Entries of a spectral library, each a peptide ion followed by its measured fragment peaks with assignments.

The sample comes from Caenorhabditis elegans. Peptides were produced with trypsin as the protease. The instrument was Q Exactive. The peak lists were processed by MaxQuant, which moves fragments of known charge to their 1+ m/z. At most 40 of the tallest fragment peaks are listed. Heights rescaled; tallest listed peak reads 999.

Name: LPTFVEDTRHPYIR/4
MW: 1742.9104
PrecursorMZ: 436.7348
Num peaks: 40
143.117 197
147.112 46
171.112 279 internal-PT-CO
175.119 264 y1+
183.149 54 a2+
199.107 36 internal-PT
200.140 66
201.123 47
207.113 68
210.950 227
212.946 220
219.149 53
221.128 255 internal-TF-CO
249.124 213 internal-TF
288.202 700 y2+
322.918 53
324.667 50
343.194 80 y5++
357.861 32
390.727 49
403.230 119
408.462 68 y13++++
428.262 294
451.267 141 y3+
457.274 65
507.248 42
529.278 55 y8++
531.288 77 y4-NH3+
536.256 31
548.319 533 y4+
575.329 260
644.352 34
703.384 60
852.828 31
942.524 999 y7+
1186.597 324 y9+
1285.662 733 y10+
1432.732 484 y11+
1533.779 533 y12+
1774.943 52
Chance of being right: 0.99